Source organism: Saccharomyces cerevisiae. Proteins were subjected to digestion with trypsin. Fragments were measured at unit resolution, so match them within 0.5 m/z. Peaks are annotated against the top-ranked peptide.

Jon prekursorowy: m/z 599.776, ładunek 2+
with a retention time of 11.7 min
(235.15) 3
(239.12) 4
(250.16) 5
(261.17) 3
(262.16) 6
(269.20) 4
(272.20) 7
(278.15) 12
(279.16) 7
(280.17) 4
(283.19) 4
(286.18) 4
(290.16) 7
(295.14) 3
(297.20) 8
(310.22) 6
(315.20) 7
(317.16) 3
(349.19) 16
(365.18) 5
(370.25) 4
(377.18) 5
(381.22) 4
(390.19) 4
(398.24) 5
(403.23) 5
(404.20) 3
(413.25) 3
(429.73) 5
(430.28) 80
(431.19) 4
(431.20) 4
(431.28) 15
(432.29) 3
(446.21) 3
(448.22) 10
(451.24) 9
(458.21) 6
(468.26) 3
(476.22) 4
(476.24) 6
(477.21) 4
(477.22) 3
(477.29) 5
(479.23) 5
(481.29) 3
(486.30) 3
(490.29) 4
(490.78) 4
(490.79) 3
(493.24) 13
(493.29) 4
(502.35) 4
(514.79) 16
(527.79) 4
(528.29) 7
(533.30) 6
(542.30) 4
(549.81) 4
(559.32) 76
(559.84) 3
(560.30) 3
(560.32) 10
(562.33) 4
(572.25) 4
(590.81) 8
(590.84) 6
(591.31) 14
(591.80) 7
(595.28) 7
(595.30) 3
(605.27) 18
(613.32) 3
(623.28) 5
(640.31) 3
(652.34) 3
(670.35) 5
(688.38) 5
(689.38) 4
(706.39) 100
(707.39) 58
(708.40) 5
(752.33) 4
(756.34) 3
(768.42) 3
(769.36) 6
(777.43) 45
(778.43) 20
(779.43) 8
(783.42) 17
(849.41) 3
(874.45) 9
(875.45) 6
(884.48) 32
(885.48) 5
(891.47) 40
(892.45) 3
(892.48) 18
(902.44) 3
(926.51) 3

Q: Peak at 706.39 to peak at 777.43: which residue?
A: The two peaks differ by 71.04; this matches alanine (A), residue mass 71.04.

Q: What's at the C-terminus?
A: Arginine, R.

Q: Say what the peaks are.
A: y_2 at 262.16, y_4 at 430.28, y_5 at 559.32, y_6 at 706.39, y_7 at 777.43, y_8 at 891.47, b_5 at 493.24, b_6 at 640.31, b_7 at 769.36, y_3-H2O at 315.20, y_4-NH3 at 413.25, y_5-NH3 at 542.30, y_6-H2O at 688.38, y_8-NH3 at 874.45, b_3-H2O at 290.16, b_5-NH3 at 476.24, b_6-NH3 at 623.28, b_7-NH3 at 752.33, b_8-NH3 at 849.41, y_4 iso1 at 431.19, y_6 iso1 at 707.39, y_7 iso1 at 778.43, y_8-NH3 iso1 at 875.45, y_8 iso1 at 892.45

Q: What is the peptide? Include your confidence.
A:
  GSYNAFEPASR | 99%